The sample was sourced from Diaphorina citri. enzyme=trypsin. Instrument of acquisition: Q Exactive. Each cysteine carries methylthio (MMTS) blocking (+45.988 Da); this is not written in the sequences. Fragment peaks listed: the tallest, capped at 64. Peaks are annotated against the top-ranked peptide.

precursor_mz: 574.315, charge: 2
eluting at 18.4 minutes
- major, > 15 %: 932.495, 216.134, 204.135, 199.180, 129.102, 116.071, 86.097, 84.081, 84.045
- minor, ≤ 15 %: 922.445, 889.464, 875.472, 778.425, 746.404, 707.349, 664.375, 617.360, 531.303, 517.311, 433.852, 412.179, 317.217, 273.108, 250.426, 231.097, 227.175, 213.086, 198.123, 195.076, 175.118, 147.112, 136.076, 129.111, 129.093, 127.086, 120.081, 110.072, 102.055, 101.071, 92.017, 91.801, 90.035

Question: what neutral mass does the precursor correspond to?
Applying (m/z − 1.00728) × 2 yields 1146.615 Da.

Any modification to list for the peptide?
No, nothing to report.

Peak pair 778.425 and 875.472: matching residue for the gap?
Gap: 97.047 | Match: proline (P) | Residue mass: 97.053

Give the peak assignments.
- 84.05: immonium Q-NH3
- 84.08: immonium K-NH3
- 86.10: immonium L/I
- 101.07: immonium Q
- 120.08: immonium F
- 175.12: y1
- 198.12: b2-H2O
- 216.13: b2
- 517.31: y4
- 664.38: y5
- 778.43: y6
- 875.47: y7
- 932.50: y8

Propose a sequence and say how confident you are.
SKGPNFTIQR
Confidence in the match: confident, 99%

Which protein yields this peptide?
Troponin T isoform X4 (LOC103514096, A0A3Q0J8A6), residues 139 to 148; the same sequence is also encoded elsewhere (other genes: 2).